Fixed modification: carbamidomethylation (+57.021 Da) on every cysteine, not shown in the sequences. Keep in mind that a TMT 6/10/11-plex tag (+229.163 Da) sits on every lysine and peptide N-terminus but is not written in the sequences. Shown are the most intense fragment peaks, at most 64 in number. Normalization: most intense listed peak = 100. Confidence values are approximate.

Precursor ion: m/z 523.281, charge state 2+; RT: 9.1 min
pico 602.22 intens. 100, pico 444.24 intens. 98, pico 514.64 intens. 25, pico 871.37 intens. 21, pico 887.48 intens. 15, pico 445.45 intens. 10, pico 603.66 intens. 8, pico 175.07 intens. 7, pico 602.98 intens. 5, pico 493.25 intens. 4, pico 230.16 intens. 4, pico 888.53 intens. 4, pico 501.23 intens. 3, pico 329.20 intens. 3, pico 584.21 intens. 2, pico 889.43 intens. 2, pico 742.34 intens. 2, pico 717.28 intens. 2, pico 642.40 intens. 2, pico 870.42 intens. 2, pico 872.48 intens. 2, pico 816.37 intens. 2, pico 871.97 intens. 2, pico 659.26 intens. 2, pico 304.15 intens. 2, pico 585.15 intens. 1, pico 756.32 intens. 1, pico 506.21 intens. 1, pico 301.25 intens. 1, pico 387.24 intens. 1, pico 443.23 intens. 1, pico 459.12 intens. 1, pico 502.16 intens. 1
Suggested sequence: VDPTNDR
Posterior probability: 0.98
Chemical formula: C40[13C]4H73N12[15N]O16
Intensity explained: 70%
Bonds covered: 4 of 6
Protein match: DNA-directed RNA polymerase subunit beta (rpoB, P0A8V4)
Location: 353-359
Taxon: Escherichia coli
Matched peaks:
m/z 175.07: y1
m/z 602.22: y5
m/z 717.28: y6
m/z 329.20: b1
m/z 444.24: b2
m/z 642.40: b4
m/z 871.37: b6
m/z 584.21: y5-18
m/z 301.25: a1

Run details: The analysed material came from Escherichia coli. Sample conditions: strain: DH5-alpha; material: cell lysate digest; medium: LB broth. Proteolytic enzyme: trypsin. Mass spectrometer Orbitrap Fusion, fragmentation CID. Low-resolution MS/MS; allow 0.5 m/z on fragment masses.